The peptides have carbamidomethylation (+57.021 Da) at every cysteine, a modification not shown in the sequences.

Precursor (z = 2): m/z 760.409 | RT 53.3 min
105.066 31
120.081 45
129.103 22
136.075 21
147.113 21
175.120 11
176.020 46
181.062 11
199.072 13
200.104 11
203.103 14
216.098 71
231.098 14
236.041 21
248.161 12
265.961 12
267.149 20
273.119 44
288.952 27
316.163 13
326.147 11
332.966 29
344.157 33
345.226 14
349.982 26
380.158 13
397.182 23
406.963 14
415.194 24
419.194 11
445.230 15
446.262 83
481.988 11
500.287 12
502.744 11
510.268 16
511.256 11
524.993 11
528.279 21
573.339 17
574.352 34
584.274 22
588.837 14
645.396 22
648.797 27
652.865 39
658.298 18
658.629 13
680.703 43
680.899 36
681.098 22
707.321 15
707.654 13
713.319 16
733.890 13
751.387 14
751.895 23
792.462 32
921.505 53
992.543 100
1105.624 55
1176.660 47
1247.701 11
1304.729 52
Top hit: SQGAALAEFAKPTTK, firm, 99%
Modified residues: none | Chemical formula: C67H110N18O22 | Calculated monoisotopic mass: 1518.8042 Da | Matched intensity: 61% | Cleavages seen: 12 of 14 | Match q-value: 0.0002 | Observed mass: 1518.803 Da
Peaks accounted for:
F immonium	120.081
y1-H2O	129.103
y1	147.113
b2-NH3	199.072
GAA internal	200.104
TT internal	203.103
b2	216.098
y2	248.161
b3	273.119
a4	316.163
b4-H2O	326.147
b4	344.157
b5-H2O	397.182
b5	415.194
AEFA internal	419.194
y4	446.262
a6	500.287
b6-H2O	510.268
b6-NH3	511.256
b6	528.279
y5	574.352
y11^2+	588.837
y6	645.396
y13^2+	652.865
parent-NH3^2+	751.895
y7	792.462
y8	921.505
y9	992.543
y10	1105.624
y11	1176.660
y12	1247.701
y13	1304.729

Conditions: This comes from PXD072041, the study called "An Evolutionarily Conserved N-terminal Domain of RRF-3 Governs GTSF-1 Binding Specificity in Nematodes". The study covers Caenorhabditis briggsae and Pristionchus pacificus. Sample conditions: material: whole animals (gravid adults); genotype: wild type; treatment: IgG control (rabbit IgG); time: adult; extract: immunoprecipitation. Protease used: trypsin. The spectra come from Q Exactive Plus, and fragmentation was by HCD.